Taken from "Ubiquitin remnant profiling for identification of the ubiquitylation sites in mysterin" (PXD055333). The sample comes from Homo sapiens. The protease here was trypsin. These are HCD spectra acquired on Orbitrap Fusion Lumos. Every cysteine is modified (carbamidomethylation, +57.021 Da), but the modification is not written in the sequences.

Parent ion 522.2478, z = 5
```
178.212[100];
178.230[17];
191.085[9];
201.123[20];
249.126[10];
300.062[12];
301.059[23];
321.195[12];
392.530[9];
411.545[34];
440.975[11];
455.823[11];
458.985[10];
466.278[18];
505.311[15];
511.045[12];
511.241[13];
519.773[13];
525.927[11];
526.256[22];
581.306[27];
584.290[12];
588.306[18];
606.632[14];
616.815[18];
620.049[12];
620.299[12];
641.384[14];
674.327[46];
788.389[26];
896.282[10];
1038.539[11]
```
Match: SMHEFSAK[+114.0429]DIDGHMVNLDKYR
Chance of being right: 0.90
Other contenders: none found
Intensity explained: 41% | Cleavages seen: 8 of 20 | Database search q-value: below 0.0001 | Protein: Phospholipid hydroperoxide glutathione peroxidase GPX4 (GPX4, P36969) | Protein's organism: Homo sapiens | Residues the ladder does not order: S1-A7, D9-I10, M14-L17, K19-R21
Marked peaks:
466.278,y3
581.306,y4
1038.539,y8
519.773,y8^2
588.306,y9^2
616.815,y10^2
411.545,y10^3
674.327,y11^2
788.389,y13^2
525.927,y13^3
606.632,y14^3
191.085,a2